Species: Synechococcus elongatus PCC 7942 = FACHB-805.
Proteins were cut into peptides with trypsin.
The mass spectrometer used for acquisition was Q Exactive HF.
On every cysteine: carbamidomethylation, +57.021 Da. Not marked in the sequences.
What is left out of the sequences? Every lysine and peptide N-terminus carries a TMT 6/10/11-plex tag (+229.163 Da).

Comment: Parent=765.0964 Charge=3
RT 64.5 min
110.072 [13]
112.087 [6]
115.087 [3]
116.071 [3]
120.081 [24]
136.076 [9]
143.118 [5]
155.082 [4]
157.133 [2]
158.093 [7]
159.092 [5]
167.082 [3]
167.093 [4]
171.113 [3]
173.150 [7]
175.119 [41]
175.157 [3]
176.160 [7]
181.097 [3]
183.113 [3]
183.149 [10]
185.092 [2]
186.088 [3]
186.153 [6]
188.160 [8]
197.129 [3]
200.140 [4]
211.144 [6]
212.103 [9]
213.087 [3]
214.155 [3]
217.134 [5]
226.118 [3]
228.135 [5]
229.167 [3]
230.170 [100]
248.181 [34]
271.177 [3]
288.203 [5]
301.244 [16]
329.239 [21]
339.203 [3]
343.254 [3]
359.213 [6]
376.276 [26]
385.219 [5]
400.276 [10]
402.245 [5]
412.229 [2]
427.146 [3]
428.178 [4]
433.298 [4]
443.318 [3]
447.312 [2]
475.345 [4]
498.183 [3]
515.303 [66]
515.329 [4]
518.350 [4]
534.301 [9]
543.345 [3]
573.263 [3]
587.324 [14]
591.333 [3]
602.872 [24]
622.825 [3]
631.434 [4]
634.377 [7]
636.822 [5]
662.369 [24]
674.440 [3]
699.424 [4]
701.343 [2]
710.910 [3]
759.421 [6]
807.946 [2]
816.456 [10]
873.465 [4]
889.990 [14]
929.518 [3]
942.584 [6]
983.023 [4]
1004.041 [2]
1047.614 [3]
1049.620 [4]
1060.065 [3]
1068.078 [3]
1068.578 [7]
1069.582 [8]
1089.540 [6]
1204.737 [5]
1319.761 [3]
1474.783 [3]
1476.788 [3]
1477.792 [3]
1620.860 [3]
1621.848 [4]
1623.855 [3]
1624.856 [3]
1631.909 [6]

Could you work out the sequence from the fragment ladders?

The precursor ion at m/z 765.0964 carries charge 3+, so its neutral mass is 2292.267 Da.

In the y series, reading runs from the C-terminus and begins at water plus a proton (19.018):
y1 175.119: +156.101 = R
y2 288.203: +113.084 = L/I
y3 402.245: +114.042 = N
y4 515.329: +113.084 = L/I
y? 1204.737: +689.408 = a stretch of undetermined residues
y? 1319.761: +115.024 = D
Between the last y ion and the whole peptide (MH+): 973.51 = a stretch of undetermined residues

Beginning at a proton (1.007), read the b ions from the N-terminus:
b1 329.239: +328.232 = V with the terminal +229.16
b2 400.276: +71.037 = A
b3 515.303: +115.027 = D
b4 662.369: +147.066 = F
b5 759.421: +97.052 = P
b6 873.465: +114.044 = N
b8 1089.540: +216.075 = maybe D + T, or E + S; order not shown

Between the cleavages of b 873.465 and y 1319.761, by the precursor mass: 101.06 = T

These singly charged ions give only part of the sequence: VADFPNTD[689.408 Da]LNLR. L = Leu or Ile.

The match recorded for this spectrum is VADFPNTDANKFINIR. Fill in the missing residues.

Gap 689.408 -> ANK(tmt)F (689.406)
Peptide mass: 2292.263 Da (calculated).

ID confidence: 0.99
Peak identities: 175.119 y_1+, 288.203 y_2+, 402.245 y_3+, 515.329 y_4+, 1204.737 y_8+, 602.872 y_8++, 1319.761 y_9+, 710.910 y_10++, 983.023 y_15++, 329.239 b_1+, 400.276 b_2+, 515.303 b_3+, 662.369 b_4+, 759.421 b_5+, 873.465 b_6+, 1089.540 b_8+, 158.093 y_1-NH3+, 271.177 y_2-NH3+, 385.219 y_3-NH3+, 301.244 a_1+, 634.377 a_4+, 186.088 AN internal, 200.140 IN-CO internal, 212.103 PN internal, 228.135 IN internal, 428.178 PNTD internal, 543.345 ANK internal, 112.087 Imm-R-NH3, 120.081 Imm-F, 230.170 intact tag